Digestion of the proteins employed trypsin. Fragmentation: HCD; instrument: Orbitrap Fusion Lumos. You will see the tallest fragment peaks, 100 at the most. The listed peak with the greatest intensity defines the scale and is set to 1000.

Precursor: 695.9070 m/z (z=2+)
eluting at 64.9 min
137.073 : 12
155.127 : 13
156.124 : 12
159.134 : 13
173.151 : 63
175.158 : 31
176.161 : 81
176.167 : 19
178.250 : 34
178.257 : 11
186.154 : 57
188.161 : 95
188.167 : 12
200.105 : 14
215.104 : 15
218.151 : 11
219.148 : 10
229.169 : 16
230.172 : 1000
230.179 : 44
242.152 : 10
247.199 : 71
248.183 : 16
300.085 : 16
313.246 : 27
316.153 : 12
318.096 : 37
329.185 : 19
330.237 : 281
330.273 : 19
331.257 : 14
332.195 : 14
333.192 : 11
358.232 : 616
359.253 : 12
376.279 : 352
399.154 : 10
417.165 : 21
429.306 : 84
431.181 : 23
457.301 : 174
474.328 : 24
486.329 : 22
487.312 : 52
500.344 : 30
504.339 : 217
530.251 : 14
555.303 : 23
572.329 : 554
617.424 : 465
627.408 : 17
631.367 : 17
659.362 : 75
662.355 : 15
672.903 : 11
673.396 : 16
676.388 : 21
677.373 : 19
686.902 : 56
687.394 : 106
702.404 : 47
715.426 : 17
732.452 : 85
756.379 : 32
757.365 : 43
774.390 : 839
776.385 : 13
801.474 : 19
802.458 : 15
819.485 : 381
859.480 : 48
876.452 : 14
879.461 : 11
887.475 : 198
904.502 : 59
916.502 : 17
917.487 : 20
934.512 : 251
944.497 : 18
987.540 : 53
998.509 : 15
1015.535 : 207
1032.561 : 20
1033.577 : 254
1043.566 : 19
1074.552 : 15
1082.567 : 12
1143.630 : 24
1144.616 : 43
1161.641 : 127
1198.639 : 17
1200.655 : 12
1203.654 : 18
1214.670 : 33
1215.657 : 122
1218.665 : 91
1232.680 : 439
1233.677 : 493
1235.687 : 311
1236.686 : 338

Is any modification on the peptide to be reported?
Yes, it bears a TMT 6/10/11-plex tag on the N-terminus and a TMT 6/10/11-plex tag on K8.

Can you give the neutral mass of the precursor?
1389.799 Da, found by subtracting 1.00728 from the m/z and multiplying the difference by 2.

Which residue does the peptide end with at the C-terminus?
Residue: lysine (K).

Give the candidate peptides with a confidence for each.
{"[TMT6plex]-QVDSDLQK[TMT6plex]": "99%"}

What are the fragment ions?
230.172 cleaved tag
774.390 b5
358.232 b1
572.329 b3
617.424 y3
819.485 y5
376.279 y1
330.237 a1
1033.577 y7
934.512 y6
504.339 y2
1015.535 b7
887.475 b6
457.301 b2
687.394 parent-NH3++
732.452 y4
429.306 a2
659.362 b4
686.902 parent-H2O++
987.540 a7
487.312 y2-NH3
859.480 a6
757.365 b5-NH3
318.096 internal DSD
756.379 b5-H2O
431.181 internal DSDL
555.303 b3-NH3
486.329 y2-H2O
417.165 internal VDSD
917.487 y6-NH3
801.474 y5-H2O
715.426 y4-NH3
916.502 y6-H2O
631.367 a4
300.085 internal DSD-H2O
802.458 y5-NH3
215.104 internal VD
998.509 b7-NH3
316.153 internal SDL
359.253 y1-NH3
242.152 internal LQ

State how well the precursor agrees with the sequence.
The error is +9.0 ppm, given a calculated m/z of 695.9007.